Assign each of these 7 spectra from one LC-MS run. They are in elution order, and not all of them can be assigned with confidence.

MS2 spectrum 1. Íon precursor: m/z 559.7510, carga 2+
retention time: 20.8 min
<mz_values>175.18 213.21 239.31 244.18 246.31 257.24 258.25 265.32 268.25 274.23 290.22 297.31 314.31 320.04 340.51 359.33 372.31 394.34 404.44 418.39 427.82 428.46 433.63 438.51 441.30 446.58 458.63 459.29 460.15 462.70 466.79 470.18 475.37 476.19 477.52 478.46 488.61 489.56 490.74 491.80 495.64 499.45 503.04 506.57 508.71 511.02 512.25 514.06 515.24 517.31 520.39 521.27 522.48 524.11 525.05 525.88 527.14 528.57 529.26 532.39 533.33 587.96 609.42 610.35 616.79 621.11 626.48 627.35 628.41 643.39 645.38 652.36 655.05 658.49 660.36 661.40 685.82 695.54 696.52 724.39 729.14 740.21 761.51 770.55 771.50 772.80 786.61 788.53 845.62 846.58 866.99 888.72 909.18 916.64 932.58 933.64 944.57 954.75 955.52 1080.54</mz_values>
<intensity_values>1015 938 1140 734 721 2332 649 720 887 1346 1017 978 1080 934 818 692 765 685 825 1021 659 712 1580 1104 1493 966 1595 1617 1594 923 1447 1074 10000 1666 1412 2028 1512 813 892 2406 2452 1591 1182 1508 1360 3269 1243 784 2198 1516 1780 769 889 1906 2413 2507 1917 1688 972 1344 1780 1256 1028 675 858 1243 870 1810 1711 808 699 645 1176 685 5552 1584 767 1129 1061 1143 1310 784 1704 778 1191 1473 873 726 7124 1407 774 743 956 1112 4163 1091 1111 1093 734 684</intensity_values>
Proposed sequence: WSGQNAGQDR [confident]
Organism: Drosophila melanogaster
Specificity: one end was not made by the enzyme
Marked peaks:
175.18  y1
246.31  a2
274.23  b2
290.22  y2
418.39  y3
441.30  b4-H2O
459.29  b4
466.79  y9++
475.37  y4
476.19  y4 isotope
627.35  b6-NH3
643.39  y6-NH3
660.36  y6
661.40  y6 isotope
770.55  y7-H2O
771.50  y7-NH3
788.53  y7
845.62  y8
846.58  y8 isotope
932.58  y9
933.64  y9 isotope
944.57  b9

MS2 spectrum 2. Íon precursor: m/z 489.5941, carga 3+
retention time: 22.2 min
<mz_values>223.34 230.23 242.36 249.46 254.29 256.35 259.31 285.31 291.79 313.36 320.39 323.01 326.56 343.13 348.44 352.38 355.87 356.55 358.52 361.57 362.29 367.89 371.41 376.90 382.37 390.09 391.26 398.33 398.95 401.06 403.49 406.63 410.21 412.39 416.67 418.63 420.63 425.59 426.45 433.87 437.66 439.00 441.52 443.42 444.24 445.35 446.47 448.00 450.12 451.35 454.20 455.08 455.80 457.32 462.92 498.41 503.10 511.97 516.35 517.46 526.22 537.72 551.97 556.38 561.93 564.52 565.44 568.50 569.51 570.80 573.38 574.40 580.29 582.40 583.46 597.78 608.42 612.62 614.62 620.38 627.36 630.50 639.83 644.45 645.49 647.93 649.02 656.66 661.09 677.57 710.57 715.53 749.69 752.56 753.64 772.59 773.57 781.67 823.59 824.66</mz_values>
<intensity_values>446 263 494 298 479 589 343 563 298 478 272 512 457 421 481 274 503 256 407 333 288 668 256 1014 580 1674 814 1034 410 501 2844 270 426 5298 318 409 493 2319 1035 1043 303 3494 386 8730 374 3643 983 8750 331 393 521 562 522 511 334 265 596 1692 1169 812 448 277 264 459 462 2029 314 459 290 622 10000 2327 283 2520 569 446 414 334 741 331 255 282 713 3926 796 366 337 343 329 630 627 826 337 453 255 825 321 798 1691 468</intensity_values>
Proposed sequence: LGRPGTP[Oxidation]GAAGAP[Oxidation]GQK [probable]
Marked peaks:
376.90  b8++
403.49  b9-H2O++
412.39  b9++
439.00  b10-H2O++
443.42  y10++
445.35  y4
446.47  y4 isotope
448.00  b10++
511.97  b12++
516.35  y5
564.52  b6-H2O
573.38  y6
574.40  y6 isotope
582.40  b6
583.46  b6 isotope
644.45  y7
645.49  y7 isotope
715.53  y8
752.56  b8
753.64  b8 isotope
772.59  y9
773.57  y9 isotope
823.59  b9
824.66  b9 isotope

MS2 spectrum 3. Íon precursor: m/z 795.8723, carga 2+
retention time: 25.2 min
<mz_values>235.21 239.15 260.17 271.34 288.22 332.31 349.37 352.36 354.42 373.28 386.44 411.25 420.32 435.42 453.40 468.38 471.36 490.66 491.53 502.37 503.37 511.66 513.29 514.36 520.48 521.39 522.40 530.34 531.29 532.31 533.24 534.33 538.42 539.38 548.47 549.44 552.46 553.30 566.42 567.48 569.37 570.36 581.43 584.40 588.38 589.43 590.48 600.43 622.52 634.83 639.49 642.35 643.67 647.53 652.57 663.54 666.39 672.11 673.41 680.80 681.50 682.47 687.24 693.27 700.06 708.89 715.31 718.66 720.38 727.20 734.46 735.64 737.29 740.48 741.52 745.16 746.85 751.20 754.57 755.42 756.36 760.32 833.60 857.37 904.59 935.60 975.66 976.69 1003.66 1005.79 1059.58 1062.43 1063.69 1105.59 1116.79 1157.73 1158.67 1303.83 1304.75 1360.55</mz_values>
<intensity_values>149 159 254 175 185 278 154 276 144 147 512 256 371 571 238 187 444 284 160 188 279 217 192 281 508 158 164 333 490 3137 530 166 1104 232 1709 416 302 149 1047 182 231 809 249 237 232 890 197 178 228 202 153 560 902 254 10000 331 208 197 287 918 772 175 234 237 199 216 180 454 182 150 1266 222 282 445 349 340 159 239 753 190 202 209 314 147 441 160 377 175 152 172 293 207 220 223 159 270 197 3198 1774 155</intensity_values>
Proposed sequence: TE[Carbamidomethyl]PGSSAAVSDPC[Carbamidomethyl]KK [possible] / [Carbamidomethyl]-TEPGSSAAVSDPC[Carbamidomethyl]KK [unlikely]
Marked peaks under the best match:
260.17  a2
435.42  y3
514.36  y4-H2O
532.31  y4
533.24  y4 isotope
566.42  y11-H2O++
588.38  a6
643.67  y13-H2O++
647.53  y5
652.57  y13++
734.46  y6
735.64  y6 isotope
740.48  b8-H2O
833.60  y7
904.59  y8
975.66  y9
976.69  y9 isotope
1059.58  b11
1303.83  y13
1304.75  y13 isotope

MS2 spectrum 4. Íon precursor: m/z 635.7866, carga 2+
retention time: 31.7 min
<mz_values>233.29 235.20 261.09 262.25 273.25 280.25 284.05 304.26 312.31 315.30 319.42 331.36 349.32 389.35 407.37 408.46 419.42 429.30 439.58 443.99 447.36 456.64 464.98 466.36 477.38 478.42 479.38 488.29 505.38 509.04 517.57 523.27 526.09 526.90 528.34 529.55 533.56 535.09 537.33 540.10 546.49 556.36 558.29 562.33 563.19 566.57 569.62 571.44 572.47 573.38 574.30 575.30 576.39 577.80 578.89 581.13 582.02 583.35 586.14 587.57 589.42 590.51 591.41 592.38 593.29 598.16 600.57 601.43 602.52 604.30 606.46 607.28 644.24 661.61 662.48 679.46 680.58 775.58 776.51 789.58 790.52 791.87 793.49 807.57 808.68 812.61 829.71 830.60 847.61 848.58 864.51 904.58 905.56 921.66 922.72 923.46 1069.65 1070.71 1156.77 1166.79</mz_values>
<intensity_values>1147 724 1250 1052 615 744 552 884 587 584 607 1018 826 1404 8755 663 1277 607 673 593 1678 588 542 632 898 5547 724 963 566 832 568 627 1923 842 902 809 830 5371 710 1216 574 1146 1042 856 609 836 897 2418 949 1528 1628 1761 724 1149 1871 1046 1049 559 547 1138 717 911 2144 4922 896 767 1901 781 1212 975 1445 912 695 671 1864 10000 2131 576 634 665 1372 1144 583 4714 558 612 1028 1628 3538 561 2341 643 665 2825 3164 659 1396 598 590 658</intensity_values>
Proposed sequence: NSFN[Deamidated]QSNAPYK [likely] / NSFNQSN[Deamidated]APYK [unlikely]
Marked peaks under the best match:
331.36  b3-H2O or y6-H2O++
349.32  b3
389.35  y3-H2O
407.37  y3
408.46  y3 isotope
447.36  b4-NH3
478.42  y4
479.38  y4 isotope
574.30  b5-H2O
575.30  b5-NH3
576.39  b5-NH3 isotope
578.89  y10++
592.38  y5 or b5
662.48  y6-NH3 or b6-NH3
679.46  y6
680.58  y6 isotope
775.58  b7-H2O
776.51  b7-NH3
789.58  y7-H2O
790.52  y7-NH3
793.49  b7
807.57  y7
808.68  y7 isotope
864.51  b8
904.58  y8-H2O
905.56  y8-NH3
922.72  y8
1069.65  y9
1070.71  y9 isotope
1156.77  y10

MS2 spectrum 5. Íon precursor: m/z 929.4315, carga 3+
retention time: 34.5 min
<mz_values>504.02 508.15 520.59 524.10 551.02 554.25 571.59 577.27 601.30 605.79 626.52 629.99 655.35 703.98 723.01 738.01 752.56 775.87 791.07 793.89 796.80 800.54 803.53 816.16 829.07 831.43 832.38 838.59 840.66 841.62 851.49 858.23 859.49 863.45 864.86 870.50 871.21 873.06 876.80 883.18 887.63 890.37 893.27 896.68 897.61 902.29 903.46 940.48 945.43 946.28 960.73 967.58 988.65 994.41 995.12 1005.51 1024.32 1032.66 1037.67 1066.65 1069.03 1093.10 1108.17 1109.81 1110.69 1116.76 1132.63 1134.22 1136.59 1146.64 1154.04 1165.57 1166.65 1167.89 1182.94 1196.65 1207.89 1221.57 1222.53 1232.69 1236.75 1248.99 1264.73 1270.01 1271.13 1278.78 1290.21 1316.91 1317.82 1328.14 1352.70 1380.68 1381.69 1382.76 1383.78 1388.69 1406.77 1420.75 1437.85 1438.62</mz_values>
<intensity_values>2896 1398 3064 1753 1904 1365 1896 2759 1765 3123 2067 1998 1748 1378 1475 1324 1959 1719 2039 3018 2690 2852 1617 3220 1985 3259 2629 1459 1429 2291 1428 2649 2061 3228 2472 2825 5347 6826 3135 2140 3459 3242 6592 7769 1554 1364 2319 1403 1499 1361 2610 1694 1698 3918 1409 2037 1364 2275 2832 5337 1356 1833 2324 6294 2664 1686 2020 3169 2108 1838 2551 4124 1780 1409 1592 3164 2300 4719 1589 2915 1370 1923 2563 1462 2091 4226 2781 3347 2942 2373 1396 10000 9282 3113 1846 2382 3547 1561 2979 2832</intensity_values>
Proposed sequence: LSGSHSSGSSGYGGK[Carbamidomethyl]PSTQASSSDM[Oxidation]IIK [possible] / LSGSH[Carbamidomethyl]SSGSSGYGGKPSTQASSSDM[Oxidation]IIK [unlikely]
Marked peaks under the best match:
520.59  y4
703.98  b15++
752.56  b16++
800.54  b9
840.66  y16++
887.63  b10
896.68  y8
897.61  y8 isotope
967.58  y9
994.41  y19++
1037.67  y20++
1109.81  y22++
1134.22  b24++
1146.64  b13-H2O
1196.65  y11
1207.89  b25++
1221.57  b14 or y24++
1380.68  y13
1381.69  y13 isotope
1406.77  b15

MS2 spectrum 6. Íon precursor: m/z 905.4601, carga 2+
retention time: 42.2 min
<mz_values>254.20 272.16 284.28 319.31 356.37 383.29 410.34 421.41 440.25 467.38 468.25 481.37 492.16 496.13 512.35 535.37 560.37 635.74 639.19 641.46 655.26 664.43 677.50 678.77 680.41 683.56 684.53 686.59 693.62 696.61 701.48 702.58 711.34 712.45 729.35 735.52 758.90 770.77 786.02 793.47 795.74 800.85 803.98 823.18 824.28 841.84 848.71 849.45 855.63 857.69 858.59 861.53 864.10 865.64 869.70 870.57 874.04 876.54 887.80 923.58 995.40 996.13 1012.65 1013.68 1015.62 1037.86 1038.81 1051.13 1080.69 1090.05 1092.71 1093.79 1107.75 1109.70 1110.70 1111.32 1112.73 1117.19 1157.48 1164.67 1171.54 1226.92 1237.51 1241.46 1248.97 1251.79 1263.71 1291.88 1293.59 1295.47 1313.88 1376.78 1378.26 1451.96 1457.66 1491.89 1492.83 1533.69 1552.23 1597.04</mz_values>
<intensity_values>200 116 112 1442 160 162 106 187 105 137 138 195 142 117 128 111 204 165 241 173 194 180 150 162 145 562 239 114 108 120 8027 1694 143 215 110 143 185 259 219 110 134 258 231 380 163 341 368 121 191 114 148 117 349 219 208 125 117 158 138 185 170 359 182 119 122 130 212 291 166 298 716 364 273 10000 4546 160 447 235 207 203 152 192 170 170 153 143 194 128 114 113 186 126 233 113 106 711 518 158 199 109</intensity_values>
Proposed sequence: RGPIGLAGQSGDPGLN[Deamidated]GSR [unlikely]
Marked peaks:
319.31  y3
683.56  y7-H2O
701.48  y7
702.58  y7 isotope
1092.71  b12-NH3
1093.79  b12-NH3 isotope
1109.70  b12
1110.70  b12 isotope
1491.89  b16
1492.83  b16 isotope

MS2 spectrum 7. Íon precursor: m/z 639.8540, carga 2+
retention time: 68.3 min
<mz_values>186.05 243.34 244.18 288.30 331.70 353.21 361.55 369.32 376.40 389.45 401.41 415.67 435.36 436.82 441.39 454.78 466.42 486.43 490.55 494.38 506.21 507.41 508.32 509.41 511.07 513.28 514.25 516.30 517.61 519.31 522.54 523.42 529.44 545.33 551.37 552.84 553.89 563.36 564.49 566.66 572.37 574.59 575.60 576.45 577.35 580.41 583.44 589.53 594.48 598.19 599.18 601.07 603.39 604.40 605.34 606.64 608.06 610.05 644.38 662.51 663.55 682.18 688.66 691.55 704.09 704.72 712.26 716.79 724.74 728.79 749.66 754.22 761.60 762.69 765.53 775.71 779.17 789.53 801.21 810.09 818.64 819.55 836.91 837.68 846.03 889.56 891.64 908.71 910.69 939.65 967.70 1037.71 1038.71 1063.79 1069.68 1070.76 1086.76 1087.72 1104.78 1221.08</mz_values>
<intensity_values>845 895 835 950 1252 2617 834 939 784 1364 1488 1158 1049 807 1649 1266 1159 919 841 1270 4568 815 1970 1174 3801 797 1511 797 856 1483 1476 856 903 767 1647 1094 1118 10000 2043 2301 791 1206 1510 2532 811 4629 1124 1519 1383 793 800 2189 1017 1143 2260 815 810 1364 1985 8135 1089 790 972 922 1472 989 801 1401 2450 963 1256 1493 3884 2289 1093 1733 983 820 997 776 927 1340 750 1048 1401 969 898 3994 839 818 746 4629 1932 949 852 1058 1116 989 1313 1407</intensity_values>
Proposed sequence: KLEFVVGHH[Carbamidomethyl]R [possible] / KLEFVVGH[Carbamidomethyl]HR [unlikely]
Marked peaks under the best match:
369.32  y2
490.55  a4
506.21  y3
507.41  y3 isotope
545.33  y4-H2O
563.36  y4
564.49  y4 isotope
662.51  y5
663.55  y5 isotope
761.60  y6
762.69  y6 isotope
891.64  y7-NH3
908.71  y7
910.69  b8
1037.71  y8
1038.71  y8 isotope
1086.76  b9-H2O
1104.78  b9

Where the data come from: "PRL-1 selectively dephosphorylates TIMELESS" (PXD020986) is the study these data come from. The sample was sourced from Drosophila melanogaster. The sample: strain: S2; material: cells, immunoprecipitated gel band. Proteolysis was carried out with trypsin. Measured on LTQ Orbitrap Elite (CID). Fragment m/z values are accurate only to about 0.5.